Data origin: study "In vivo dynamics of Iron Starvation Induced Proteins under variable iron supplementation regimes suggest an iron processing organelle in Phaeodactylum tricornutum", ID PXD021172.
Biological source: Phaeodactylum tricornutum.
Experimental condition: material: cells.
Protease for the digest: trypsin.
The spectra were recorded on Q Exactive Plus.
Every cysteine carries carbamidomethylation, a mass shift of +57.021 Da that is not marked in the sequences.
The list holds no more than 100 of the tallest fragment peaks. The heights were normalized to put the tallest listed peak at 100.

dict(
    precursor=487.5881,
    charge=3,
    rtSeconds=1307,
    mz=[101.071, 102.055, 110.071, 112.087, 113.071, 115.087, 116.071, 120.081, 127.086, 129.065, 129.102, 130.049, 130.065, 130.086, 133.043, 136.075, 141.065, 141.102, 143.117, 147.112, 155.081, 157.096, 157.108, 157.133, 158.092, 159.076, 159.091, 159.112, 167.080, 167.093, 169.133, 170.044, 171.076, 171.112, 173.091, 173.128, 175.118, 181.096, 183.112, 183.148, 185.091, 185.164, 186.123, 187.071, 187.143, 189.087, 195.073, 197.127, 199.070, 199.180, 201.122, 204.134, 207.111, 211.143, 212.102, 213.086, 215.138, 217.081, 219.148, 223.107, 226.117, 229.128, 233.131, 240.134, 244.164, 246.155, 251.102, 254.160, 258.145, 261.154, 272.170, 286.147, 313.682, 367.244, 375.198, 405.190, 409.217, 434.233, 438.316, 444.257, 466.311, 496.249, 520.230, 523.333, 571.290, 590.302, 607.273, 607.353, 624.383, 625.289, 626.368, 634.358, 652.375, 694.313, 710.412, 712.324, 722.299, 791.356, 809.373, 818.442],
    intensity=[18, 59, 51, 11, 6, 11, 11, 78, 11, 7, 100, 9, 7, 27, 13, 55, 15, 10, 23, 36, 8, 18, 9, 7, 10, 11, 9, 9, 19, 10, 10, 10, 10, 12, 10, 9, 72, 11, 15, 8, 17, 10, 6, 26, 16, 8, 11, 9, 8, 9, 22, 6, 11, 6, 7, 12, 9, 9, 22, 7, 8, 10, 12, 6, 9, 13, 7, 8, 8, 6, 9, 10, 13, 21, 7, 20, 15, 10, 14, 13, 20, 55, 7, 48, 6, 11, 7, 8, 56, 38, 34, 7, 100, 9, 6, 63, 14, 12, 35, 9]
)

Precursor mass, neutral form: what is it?
Taking the proton mass 1.00728 off the m/z and then multiplying by 3 gives 1459.742 Da.

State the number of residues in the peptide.
A total of 13 residues.

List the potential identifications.
RPIVGEPSESYAR, secure

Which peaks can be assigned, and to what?
102.055  imm E
112.087  imm R-NH3
136.075  imm Y
157.108  y1-H2O+
158.092  y1-NH3+
175.118  y1+
229.128  y2-NH3+
246.155  y2+
254.160  b2+
367.244  b3+
405.190  y7++
409.217  y3+
438.316  a4+
466.311  b4+
496.249  y4+
523.333  b5+
624.383  a6+
625.289  y5+
634.358  b6-H2O+
652.375  b6+
694.313  y6-H2O+
712.324  y6+
809.373  y7+
818.442  b8-H2O+

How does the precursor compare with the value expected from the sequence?
With a calculated m/z of 487.5879, the error comes to +0.4 ppm.